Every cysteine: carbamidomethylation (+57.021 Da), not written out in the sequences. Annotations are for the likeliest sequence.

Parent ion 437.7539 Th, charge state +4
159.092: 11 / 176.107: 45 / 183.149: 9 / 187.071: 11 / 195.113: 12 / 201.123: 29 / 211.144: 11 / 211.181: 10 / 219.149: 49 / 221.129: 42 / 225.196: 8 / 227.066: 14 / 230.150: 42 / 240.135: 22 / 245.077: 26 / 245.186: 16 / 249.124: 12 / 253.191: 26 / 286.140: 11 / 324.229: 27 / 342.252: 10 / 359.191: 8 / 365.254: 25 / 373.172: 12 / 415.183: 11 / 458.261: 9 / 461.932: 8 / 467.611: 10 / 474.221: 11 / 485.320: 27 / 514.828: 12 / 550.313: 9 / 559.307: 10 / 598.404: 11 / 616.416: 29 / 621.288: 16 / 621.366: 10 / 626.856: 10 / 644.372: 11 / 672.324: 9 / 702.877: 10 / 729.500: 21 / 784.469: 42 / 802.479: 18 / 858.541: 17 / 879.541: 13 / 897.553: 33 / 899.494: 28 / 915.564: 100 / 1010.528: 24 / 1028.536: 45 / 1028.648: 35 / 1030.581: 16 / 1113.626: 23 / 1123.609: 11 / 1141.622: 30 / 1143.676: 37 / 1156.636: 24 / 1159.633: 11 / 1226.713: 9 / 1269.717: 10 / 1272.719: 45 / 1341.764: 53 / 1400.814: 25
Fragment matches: 245.19 = y2, 616.42 = y5, 729.50 = y6, 365.25 = y6++, 858.54 = y7, 915.56 = y8, 1028.65 = y9, 514.83 = y9++, 1143.68 = y10, 1272.72 = y11, 1400.81 = y12, 467.61 = y12+++, 550.31 = y14+++, 598.40 = y5-H2O, 897.55 = y8-H2O, 219.15 = a2, 286.14 = internal DLG, 359.19 = internal TKE, 373.17 = internal KED, 415.18 = internal EDLG, 474.22 = internal TKED, 485.32 = internal IRSK
Peptide: VFTKEDLGEIRSKLL - confident, 99%
Mods: none; Formula: C79H134N20O24; Mass error: -0.9 ppm; Explained intensity: 40%; Cleavages seen: 10 of 14; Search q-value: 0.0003; Protein's organism: Caenorhabditis elegans; Measured neutral mass: 1746.986 Da; Residues the ladder does not order: F2-T3, R11-K13

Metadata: Sample origin: Caenorhabditis elegans. Proteolytic enzyme: chymotrypsin.